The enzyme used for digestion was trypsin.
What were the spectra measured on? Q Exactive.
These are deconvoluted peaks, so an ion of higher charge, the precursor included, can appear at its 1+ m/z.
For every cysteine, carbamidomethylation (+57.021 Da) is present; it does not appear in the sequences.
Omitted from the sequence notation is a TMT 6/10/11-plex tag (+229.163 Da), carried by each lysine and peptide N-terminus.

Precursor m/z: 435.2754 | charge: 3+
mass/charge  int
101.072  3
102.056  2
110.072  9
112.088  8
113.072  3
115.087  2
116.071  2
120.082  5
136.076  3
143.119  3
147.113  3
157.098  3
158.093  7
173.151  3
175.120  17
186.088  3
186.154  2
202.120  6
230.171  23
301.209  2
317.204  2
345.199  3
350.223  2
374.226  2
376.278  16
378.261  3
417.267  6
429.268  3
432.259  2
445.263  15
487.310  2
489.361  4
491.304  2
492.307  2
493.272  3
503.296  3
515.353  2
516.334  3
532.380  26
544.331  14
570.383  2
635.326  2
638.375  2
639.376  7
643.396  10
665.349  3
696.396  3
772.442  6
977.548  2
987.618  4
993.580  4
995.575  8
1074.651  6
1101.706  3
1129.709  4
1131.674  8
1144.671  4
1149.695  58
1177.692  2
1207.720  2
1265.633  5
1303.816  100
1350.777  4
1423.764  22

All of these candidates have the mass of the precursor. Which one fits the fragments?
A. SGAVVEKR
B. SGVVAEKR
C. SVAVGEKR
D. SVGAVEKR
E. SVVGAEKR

A. b and y ions with a match: 10 for A, 8 for B, 8 for C, 8 for D and 7 for E.

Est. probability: 99%
Fragment assignments: 175.120 (y1); 532.380 (y2); 987.618 (y7); 317.204 (b1); 374.226 (b2); 445.263 (b3); 544.331 (b4); 643.396 (b5); 772.442 (b6); 1129.709 (b7); 158.093 (y1-NH3); 515.353 (y2-NH3); 417.267 (a3); 516.334 (a4); 1101.706 (a7); 1303.816 (p); 102.056 (E immonium); 112.088 (R-NH3 immonium); 230.171 (whole tag)